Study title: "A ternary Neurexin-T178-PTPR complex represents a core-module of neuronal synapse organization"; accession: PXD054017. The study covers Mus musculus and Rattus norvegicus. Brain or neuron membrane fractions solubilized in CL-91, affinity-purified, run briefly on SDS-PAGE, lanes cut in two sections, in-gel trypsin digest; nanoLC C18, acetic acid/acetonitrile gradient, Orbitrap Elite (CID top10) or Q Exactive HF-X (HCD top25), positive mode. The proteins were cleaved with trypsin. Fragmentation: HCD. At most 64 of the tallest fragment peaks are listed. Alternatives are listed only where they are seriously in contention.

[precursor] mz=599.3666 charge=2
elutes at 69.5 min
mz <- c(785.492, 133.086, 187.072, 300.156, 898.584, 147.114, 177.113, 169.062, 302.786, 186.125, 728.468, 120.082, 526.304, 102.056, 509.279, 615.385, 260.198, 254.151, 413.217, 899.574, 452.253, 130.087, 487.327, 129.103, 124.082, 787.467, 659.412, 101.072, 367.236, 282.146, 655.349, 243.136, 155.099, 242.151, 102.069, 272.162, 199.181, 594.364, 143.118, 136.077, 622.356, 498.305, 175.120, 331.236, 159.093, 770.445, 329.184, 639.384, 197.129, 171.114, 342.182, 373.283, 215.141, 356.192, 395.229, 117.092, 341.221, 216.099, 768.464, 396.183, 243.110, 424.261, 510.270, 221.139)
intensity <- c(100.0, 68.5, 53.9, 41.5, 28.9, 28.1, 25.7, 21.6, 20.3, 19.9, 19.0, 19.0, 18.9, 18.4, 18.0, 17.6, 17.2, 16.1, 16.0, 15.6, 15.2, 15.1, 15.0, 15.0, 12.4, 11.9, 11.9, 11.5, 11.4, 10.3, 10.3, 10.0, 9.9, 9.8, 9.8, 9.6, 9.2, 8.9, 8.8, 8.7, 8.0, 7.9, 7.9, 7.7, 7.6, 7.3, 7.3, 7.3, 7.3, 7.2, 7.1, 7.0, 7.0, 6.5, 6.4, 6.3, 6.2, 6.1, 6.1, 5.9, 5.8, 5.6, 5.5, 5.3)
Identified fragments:
y1	147.114
y2	260.198
y3	373.283
y4	487.327
y5	615.385
y6	728.468
y7	785.492
y8	898.584
b2	187.072
b3	300.156
y1-H2O	129.103
y1-NH3	130.087
y7-NH3	768.464
b2-H2O	169.062
b3-H2O	282.146
b4-H2O	395.229
b5-H2O	452.253
a1	102.056
a3	272.162
int(GL-CO)	143.118
int(GL)	171.114
int(LQ)	242.151
int(QN)	243.110
int(NLL)	341.221
int(LQN)	356.192
Imm-Q	101.072
Ranked matches: {"EGLLGLQNLLK": "almost certain"}
Modifications: none
Formula: C54H96N14O16
Error: +4.8 ppm
Matched intensity: 52%
Bond coverage: 9 of 10
Observed mass: 1196.719 Da
Likely interfering peptide: NVQALEIELQSQLALK, 3+, precursor 599.68. Ions: y3 331.236, b4 413.217, b5 526.304, b6 655.349, y6 659.412, y7 787.467